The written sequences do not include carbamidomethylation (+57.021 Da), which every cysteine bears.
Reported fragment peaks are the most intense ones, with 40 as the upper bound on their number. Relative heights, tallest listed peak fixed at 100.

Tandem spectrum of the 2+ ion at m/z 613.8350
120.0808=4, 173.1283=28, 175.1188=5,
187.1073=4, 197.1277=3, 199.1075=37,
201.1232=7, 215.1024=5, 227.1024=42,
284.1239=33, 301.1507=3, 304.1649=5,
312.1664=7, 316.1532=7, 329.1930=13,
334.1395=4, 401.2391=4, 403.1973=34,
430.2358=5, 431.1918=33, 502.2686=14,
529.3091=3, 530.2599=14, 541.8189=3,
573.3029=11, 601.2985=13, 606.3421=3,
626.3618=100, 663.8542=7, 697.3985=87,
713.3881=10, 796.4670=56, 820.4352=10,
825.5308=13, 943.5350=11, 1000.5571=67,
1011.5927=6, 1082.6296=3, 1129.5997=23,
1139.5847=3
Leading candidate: PEGFVAPVTPGR, 0.90
Modifications: none
Molecular formula: C56H87N15O16
Error: +8.1 ppm
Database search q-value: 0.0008
Neutral mass: 1225.655 Da
Assigned peaks: 626.3618 y6, 697.3985 y7, 1000.5571 y10, 796.4670 y8, 227.1024 b2, 199.1075 a2, 403.1973 a4, 284.1239 b3, 431.1918 b4, 173.1283 internal VT-CO, 1129.5997 y11, 502.2686 a5, 530.2599 b5, 329.1930 y3, 601.2985 b6, 573.3029 a6, 943.5350 y9, 201.1232 internal VT, 312.1664 y3-NH3, 430.2358 y4, 304.1649 internal GFV, 175.1188 y1, 120.0808 immonium F, 334.1395 internal EGF, 197.1277 internal PV, 529.3091 y5

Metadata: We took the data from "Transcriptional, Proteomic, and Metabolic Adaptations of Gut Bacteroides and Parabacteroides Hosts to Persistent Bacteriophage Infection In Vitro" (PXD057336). The proteins were cleaved with trypsin. Instrument: Orbitrap Exploris 480 (fragmentation by HCD).